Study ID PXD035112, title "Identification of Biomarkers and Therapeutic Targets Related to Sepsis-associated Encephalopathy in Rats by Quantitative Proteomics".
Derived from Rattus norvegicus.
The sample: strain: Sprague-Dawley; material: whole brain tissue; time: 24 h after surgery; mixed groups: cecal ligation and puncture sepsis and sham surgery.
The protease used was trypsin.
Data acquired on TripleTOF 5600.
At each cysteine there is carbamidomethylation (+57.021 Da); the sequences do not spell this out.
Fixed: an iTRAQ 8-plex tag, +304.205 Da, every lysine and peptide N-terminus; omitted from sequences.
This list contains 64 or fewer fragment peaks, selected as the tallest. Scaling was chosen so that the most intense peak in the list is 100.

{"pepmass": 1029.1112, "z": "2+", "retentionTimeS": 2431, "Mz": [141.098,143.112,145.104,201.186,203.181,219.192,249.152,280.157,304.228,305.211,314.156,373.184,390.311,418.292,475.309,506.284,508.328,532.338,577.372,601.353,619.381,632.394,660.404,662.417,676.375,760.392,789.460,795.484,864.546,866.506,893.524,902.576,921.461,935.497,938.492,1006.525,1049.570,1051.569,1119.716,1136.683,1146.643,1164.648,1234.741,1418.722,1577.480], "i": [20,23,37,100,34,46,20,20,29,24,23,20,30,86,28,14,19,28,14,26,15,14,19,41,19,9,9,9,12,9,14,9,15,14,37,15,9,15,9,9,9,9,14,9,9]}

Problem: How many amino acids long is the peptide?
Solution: The peptide has 13 residues.

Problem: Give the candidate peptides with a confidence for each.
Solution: LNQYDLLGQSIGK (confidence 99%)

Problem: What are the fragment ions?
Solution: {"418.292": "b1", "938.492": "b5", "532.338": "b2", "305.211": "intact tag", "660.404": "b3", "1051.569": "b6", "921.461": "b5-NH3", "632.394": "a3", "893.524": "y6", "1234.741": "y9", "1146.643": "b7-H2O", "1119.716": "y8", "1164.648": "b7"}

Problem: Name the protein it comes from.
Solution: Gamma-aminobutyric acid receptor subunit alpha-2 (Gabra2, P23576), residues 215 to 227.

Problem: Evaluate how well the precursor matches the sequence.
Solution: The calculated value is m/z 1029.0962, and the resulting error is +14.6 ppm.

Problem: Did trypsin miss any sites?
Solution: None present.

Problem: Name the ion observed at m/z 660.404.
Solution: That peak, m/z 660.404, is b3: the first 3 residues (LNQ), charge 1+.